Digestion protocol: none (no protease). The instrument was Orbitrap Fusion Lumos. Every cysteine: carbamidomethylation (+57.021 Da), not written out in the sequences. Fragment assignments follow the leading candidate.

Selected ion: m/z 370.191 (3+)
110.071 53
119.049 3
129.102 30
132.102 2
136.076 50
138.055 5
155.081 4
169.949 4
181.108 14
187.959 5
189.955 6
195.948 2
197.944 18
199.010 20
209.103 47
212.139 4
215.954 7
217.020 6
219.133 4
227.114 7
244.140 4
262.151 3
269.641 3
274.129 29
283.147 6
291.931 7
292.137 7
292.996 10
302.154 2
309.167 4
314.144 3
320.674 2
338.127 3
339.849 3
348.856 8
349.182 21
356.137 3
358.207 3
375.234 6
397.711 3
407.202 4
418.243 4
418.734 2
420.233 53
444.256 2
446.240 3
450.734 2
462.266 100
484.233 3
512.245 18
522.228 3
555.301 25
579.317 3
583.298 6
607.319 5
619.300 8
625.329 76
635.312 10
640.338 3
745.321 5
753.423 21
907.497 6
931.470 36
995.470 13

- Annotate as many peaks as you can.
  110.071 (H immonium), 132.102 (y1), 136.076 (Y immonium), 181.108 (a2), 209.103 (b2), 219.133 (y2), 244.140 (int. SR), 292.137 (b3-CH4SO), 338.127 (b3-H2O), 348.856 (precursor-CH4SO^3+), 356.137 (b3), 358.207 (y3-NH3), 375.234 (y3), 407.202 (int. YSR), 418.734 (y7-CH4SO^2+), 420.233 (b4-CH4SO), 444.256 (y4-H2O), 450.734 (y7^2+), 462.266 (y4), 484.233 (b4), 583.298 (b5-CH4SO), 607.319 (y5-H2O), 625.329 (y5), 753.423 (y6), 907.497 (y8-CH4SO)

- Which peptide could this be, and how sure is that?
  #1 HAM(ox)KYSRSL, probability 0.99

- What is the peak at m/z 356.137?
  The peak at m/z 356.137 is assigned to b3, which represents the first 3 residues (HAM), charge 1+.

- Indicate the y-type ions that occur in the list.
  y1, y2, y3, y4, y5, y6 and y7.

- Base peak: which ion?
  Peak m/z 462.266 -> y4: the last 4 residues (SRSL), charge 1+.